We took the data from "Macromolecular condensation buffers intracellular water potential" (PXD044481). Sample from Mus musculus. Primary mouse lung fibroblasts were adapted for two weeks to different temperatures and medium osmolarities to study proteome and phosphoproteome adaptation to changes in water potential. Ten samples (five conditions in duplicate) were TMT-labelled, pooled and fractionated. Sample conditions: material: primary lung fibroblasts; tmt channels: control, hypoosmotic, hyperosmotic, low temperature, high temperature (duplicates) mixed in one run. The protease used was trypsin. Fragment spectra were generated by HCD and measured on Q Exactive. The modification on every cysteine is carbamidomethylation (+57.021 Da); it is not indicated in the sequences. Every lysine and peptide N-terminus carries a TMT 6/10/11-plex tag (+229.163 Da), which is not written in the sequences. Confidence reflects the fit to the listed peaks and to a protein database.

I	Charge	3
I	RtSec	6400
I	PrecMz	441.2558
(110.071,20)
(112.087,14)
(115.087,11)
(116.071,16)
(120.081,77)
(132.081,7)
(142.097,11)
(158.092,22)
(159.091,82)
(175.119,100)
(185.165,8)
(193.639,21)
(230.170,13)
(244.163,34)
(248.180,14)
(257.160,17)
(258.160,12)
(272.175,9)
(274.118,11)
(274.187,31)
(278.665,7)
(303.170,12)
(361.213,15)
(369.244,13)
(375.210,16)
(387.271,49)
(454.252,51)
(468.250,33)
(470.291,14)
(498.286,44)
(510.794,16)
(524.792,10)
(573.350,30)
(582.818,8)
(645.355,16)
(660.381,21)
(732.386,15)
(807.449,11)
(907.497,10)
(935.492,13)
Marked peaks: 175.119 (y_1 +R) | 274.187 (y_2 +V) | 387.271 (y_3 +I) | 573.350 (y_4 +W) | 660.381 (y_5 +S) | 807.449 (y_6 +F) | 193.639 (b_1(2+) +R) | 258.160 (b_2(2+) +E) | 375.210 (b_4(2+) +FS) | 935.492 (b_5 +W) | 468.250 (b_5(2+)) | 524.792 (b_6(2+) +I) | 158.092 (y_1-NH3) | 257.160 (y_2-NH3) | 278.665 (y_4-NH3(2+)) | 498.286 (b_2-NH3) | 645.355 (b_3-NH3) | 732.386 (b_4-NH3) | 907.497 (a_5) | 274.118 (internal-SW) | 112.087 (R-NH3 immonium) | 120.081 (F immonium) | 159.091 (W immonium) | 230.170 (tag ion)
Proposed peptide: REFSWIVR
ID confidence: 0.99
Formula: C59[13C]4H97N16[15N]O14
Theoretical neutral mass: 1320.7505 Da
Intensity explained: 72%